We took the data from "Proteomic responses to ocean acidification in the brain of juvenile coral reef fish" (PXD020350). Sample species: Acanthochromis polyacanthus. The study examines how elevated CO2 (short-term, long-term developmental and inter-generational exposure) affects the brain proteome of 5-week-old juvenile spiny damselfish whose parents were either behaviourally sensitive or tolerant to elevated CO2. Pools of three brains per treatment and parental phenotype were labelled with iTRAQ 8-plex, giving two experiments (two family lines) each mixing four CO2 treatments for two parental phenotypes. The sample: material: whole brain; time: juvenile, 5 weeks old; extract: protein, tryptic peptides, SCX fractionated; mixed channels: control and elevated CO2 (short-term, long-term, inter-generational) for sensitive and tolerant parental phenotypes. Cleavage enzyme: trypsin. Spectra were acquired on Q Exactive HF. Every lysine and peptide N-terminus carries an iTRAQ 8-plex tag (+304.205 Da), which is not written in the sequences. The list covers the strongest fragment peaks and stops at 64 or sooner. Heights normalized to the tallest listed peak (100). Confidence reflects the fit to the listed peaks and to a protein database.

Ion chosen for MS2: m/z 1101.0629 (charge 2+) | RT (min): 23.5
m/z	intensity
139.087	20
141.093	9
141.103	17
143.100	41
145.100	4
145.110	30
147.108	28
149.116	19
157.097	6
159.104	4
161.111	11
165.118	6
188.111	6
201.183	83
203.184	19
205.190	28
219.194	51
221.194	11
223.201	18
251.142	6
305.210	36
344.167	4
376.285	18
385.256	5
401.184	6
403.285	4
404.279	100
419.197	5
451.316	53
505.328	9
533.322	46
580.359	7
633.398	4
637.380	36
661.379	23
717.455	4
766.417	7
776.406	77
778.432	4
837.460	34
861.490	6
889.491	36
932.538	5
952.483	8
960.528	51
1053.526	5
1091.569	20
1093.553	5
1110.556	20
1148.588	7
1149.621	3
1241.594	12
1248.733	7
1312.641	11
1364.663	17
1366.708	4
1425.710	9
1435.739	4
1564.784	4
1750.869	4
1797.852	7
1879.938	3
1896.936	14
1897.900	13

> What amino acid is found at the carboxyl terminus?
Lysine, i.e. K.

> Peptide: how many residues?
Number of residues: 15.

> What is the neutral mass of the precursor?
2200.111 Da, from (m/z − 1.00728) × 2.

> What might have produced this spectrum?
* VEQDLAMGTDAEGEK: 99%

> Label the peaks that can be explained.
404.279 b1, 776.406 b4, 451.316 y1, 960.528 b6, 533.322 b2, 889.491 b5, 305.210 intact tag, 637.380 y3, 837.460 y5, 661.379 b3, 1110.556 y8, 1091.569 b7, 376.285 a1, 1364.663 b10, 1241.594 y9, 1312.641 y10, 505.328 a2, 1425.710 y11, 952.483 y6, 766.417 y4, 1148.588 b8, 1797.852 y14, 580.359 y2, 861.490 a5, 1053.526 y7, 932.538 a6

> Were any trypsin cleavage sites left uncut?
No site was missed.

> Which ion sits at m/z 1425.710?
Peak m/z 1425.710 -> y11: the last 11 residues (LAMGTDAEGEK), charge 1+.

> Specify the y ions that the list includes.
y1, y2, y3, y4, y5, y6, y7, y8, y9, y10, y11 and y14.

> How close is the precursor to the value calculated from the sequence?
m/z calculated: 1101.0644. Resulting error: -1.4 ppm.